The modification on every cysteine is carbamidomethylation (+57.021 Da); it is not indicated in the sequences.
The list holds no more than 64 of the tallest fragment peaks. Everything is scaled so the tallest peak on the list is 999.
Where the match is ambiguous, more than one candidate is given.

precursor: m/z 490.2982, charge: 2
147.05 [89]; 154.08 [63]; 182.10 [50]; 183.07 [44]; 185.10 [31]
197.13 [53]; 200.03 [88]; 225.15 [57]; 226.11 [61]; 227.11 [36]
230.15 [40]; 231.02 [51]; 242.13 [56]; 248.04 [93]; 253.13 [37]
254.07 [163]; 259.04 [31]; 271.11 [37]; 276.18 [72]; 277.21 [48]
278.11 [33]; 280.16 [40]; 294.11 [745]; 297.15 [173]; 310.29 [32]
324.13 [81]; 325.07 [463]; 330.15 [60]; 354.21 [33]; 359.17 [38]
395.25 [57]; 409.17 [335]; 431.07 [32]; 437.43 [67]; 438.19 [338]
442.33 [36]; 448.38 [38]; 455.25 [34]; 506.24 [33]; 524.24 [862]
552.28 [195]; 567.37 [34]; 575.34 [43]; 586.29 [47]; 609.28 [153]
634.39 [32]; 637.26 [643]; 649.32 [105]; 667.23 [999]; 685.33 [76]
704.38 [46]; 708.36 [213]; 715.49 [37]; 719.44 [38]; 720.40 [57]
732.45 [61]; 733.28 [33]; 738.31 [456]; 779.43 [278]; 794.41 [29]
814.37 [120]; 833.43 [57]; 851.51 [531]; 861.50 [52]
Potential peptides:
1. KLETIFTK [secure]
PTMs: none
Backbone bonds with an ion: 6 of 7
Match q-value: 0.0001
Order not fixed by the main ion series: T4-I5
Ion assignments:
m/z 147.05: y1
m/z 248.04: y2
m/z 395.25: y3
m/z 609.28: y5
m/z 738.31: y6
m/z 851.51: y7
m/z 242.13: b2
m/z 732.45: b6
m/z 230.15: y2-H2O
m/z 231.02: y2-NH3
m/z 720.40: y6-H2O
m/z 225.15: b2-NH3
m/z 354.21: b3-NH3
m/z 455.25: b4-NH3
m/z 567.37: b5-H2O
m/z 704.38: a6
m/z 733.28: b6 13C

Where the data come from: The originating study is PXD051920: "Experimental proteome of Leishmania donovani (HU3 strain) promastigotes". The analysed material came from Leishmania donovani. Experimental condition: strain: HU3; material: promastigote cells; time: mid-logarithmic growth phase; medium: RPMI with 10% fetal bovine serum and hemin. The protein sample was treated with trypsin for digestion. The instrument was LTQ Orbitrap Velos. Fragment masses are of low resolution, good to about 0.5 m/z.